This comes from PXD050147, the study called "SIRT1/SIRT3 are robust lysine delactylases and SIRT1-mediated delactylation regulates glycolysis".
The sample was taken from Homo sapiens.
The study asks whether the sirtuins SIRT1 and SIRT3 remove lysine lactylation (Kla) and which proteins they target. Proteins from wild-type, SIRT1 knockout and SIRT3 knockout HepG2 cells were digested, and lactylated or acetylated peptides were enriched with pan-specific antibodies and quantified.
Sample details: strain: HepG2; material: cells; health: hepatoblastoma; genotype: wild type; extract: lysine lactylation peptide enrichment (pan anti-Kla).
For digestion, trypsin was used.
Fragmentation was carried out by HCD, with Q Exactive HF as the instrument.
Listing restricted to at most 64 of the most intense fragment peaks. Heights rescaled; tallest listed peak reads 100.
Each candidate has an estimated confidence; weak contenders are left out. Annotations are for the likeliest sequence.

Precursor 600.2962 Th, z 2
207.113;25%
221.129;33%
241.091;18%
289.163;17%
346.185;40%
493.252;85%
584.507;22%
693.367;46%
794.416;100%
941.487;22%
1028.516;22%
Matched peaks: 289.163 is y2 +NR | 346.185 is y3 +G | 493.252 is y4 +F | 693.367 is y5 +K[+72.0211] | 794.416 is y6 +T | 941.487 is y7 +F | 1028.516 is y8 +S | 241.091 is b3-H2O
Leading candidate: GNSFTK[+72.0211]FGNR
Probability correct: 90%
PTMs: lactylation on K6
Molecular formula: C52H78N16O17
Calculated monoisotopic mass: 1198.5731 Da
Mass error: +4.0 ppm
Neutral mass: 1198.578 Da